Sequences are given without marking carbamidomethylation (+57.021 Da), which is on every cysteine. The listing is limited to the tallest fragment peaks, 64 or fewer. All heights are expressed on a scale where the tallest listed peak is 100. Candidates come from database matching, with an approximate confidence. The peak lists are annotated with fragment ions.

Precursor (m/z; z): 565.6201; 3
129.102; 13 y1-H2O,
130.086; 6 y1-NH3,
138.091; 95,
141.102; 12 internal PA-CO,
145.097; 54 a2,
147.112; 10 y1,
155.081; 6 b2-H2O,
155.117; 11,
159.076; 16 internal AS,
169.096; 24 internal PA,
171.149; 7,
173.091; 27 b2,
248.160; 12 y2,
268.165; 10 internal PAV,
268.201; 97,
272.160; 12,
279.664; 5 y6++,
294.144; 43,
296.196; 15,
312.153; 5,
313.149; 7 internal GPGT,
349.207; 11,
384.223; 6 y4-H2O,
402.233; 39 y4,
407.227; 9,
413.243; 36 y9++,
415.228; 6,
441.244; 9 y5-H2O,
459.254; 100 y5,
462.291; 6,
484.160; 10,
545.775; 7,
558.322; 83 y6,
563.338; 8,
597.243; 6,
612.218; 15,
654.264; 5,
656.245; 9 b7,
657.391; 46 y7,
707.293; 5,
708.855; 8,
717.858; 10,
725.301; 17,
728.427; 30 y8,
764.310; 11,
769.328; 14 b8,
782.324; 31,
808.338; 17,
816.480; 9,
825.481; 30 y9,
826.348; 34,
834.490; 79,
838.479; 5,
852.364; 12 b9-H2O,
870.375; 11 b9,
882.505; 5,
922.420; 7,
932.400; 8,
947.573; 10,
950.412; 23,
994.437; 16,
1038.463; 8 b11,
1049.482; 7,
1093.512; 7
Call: TASGSIDITPAVVGPGTK with an aluminium ion in place of three protons (+23.958 Da); the site is not settled
Reliability: 90%
Could also be: none found
From protein: Uncharacterized protein (NVIE_016740, A0A060HS03)
Protein positions: 831-848
Species: Nitrososphaera viennensis
Measured neutral mass: 1693.838 Da

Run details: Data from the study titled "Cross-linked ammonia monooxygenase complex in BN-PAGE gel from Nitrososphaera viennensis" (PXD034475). Biological source: Nitrososphaera viennensis EN76. Sample conditions: strain: EN76; material: membrane protein complex (ammonia monooxygenase band); treatment: DSSO cross-linking; medium: freshwater medium with ammonium chloride and pyruvate, continuous culture; extract: DDM membrane extract, BN-PAGE band 7. Proteins were digested with trypsin. Acquired on Q Exactive HF with HCD.